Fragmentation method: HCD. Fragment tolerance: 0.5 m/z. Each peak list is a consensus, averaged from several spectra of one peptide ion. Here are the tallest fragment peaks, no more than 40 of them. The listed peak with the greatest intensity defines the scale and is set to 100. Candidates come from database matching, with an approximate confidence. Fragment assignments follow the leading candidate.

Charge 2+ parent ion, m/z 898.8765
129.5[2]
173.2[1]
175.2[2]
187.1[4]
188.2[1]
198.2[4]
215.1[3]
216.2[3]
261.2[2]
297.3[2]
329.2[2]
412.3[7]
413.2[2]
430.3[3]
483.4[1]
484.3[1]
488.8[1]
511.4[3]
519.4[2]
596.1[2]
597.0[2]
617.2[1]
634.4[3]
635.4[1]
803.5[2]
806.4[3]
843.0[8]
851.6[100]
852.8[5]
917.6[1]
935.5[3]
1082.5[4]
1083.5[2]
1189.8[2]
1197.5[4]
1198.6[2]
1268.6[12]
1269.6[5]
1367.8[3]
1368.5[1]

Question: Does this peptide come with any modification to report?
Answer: None.

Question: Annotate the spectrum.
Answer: a2 187.1; b2-17 198.2; b2 215.1; y2 261.2; b3 329.2; b4-18 412.3; b4 430.3; b5-18 511.4; y4 519.4; y5 634.4; y5 isotope 635.4; y7 806.4; y8 935.5; y9 1082.5; y9 isotope 1083.5; y10 1197.5; y10 isotope 1198.6; y11 1268.6; y11 isotope 1269.6; y12 1367.8

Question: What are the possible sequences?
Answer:
* DVNTVADFEGDDEENK (0.99)

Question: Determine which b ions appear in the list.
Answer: b2, b3 and b4.

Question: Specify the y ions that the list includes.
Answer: y2, y4, y5, y7, y8, y9, y10, y11 and y12.